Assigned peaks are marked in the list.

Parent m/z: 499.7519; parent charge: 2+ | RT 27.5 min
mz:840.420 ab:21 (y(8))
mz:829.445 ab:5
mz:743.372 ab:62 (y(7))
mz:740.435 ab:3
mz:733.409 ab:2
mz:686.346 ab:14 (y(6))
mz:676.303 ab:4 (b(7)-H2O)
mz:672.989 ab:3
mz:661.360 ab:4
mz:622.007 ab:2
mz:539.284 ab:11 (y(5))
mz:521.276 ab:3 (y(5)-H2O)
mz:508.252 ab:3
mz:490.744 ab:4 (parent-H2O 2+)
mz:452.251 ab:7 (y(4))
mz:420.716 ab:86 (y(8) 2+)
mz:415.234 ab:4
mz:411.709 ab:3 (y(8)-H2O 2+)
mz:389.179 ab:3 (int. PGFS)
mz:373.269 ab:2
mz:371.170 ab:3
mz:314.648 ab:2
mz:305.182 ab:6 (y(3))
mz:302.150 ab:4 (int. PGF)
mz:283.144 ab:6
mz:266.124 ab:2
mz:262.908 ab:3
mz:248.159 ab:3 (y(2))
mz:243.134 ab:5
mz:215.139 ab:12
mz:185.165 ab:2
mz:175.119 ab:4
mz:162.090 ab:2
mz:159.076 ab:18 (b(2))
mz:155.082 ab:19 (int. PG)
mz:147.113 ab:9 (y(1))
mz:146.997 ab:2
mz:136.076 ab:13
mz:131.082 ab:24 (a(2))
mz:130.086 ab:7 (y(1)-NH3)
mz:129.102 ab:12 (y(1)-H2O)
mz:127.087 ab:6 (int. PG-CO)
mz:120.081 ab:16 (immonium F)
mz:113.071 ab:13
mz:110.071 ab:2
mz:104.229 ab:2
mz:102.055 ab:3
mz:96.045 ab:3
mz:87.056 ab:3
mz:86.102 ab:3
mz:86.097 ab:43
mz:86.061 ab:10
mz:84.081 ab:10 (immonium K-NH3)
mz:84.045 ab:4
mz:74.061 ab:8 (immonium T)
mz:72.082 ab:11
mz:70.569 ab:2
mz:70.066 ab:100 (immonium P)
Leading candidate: GTPGFSFGTK
Confidence: 0.99
PTMs: none; Error: +2.4 ppm; Bond coverage: 8 of 9; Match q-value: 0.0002; Order not shown by the fragments: G1-T2

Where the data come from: Species listed for the study: Anaerostipes caccae and Pseudoramibacter alactolyticus. Recorded for this sample: material: cells; time: mid-exponential phase. Digestion: trypsin. Fragmentation by HCD; spectra measured on Q Exactive.